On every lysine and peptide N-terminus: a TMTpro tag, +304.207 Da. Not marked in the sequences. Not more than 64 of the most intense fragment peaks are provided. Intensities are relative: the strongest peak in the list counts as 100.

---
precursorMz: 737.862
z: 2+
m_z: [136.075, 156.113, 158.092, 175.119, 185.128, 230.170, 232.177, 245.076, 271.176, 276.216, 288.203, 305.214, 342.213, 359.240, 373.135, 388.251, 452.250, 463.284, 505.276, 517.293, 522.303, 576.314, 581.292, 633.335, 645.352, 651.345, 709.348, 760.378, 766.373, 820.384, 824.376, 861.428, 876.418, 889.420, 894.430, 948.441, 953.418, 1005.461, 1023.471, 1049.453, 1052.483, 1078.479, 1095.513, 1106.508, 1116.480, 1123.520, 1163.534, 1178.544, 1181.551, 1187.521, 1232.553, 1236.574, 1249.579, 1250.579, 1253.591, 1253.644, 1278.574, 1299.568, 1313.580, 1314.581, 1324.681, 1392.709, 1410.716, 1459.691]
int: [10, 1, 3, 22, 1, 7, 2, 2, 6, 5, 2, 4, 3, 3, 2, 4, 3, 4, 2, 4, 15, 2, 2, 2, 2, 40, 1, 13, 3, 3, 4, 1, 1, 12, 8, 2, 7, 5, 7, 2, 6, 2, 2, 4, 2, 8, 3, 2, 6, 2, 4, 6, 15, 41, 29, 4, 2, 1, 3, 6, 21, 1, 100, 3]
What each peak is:
175.119	y1 +R
288.203	y2 +L
359.240	y3 +A
522.303	y4 +Y
651.345	y5 +E
766.373	y6 +D
894.430	y7 +Q
1023.471	y8 +E
452.250	b1 +M[+15.9949]
581.292	b2 +E
709.348	b3 +Q
824.376	b4 +D
953.418	b5 +E
1116.480	b6 +Y
1187.521	b7 +A
158.092	y1-NH3
271.176	y2-NH3
342.213	y3-NH3
505.276	y4-NH3
633.335	y5-H2O
876.418	y7-H2O
1005.461	y8-H2O
517.293	b2-CH4SO
645.352	b3-CH4SO
760.378	b4-CH4SO
889.420	b5-CH4SO
1052.483	b6-CH4SO
1123.520	b7-CH4SO
373.135	internal EQD
136.075	imm Y
305.214	whole tag
Peptide: M[+15.9949]EQDEYALR, probability 0.99
Chemical formula: C56[13C]7H100N14[15N]2O22S
Calculated mass: 1473.7094 Da
Intensity explained: 41%
Cleavages seen: 8 of 8
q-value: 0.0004
Observed mass: 1473.709 Da
Stretches of unproven order: none

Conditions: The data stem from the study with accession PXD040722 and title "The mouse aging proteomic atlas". This sample is of Mus musculus origin. Recorded for this sample: strain: C57BL/6J; genotype: wild type; mixed in run: ages 6, 15, 24 and 30 months. Peptides were produced with trypsin as the protease. The measurements were made on Orbitrap Fusion Lumos.